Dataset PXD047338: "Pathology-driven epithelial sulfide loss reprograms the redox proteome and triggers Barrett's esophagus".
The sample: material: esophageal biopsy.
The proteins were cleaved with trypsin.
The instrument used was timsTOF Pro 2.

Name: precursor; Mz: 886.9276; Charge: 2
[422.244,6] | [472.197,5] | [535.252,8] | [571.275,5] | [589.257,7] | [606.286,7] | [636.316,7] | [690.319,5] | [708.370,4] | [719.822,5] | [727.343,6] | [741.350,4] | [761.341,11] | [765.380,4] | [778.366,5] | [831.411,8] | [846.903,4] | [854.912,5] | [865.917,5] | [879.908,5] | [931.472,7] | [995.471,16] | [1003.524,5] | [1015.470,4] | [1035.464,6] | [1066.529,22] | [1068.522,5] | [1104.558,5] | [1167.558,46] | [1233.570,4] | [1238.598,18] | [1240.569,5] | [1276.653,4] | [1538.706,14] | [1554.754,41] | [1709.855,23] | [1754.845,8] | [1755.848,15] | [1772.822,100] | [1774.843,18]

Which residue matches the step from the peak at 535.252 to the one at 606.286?
Observed 71.034, residue mass 71.037, matched to alanine (A).

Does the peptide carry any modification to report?
Yes, oxidation on M15.

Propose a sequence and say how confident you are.
AFTNTATATEEDVKM[Oxidation]K
Chance of being right: 0.99

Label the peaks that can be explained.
{"y10": 1167.558, "y14": 1554.754, "y9": 1066.529, "y11": 1238.598, "y8": 995.471, "b8-NH3": 761.341, "b5": 535.252, "b6-NH3": 589.257, "y8-CH4SO": 931.472, "b6": 606.286, "y3": 422.244, "y13²⁺": 727.343, "b8": 778.366, "b7-NH3": 690.319, "y6": 765.380}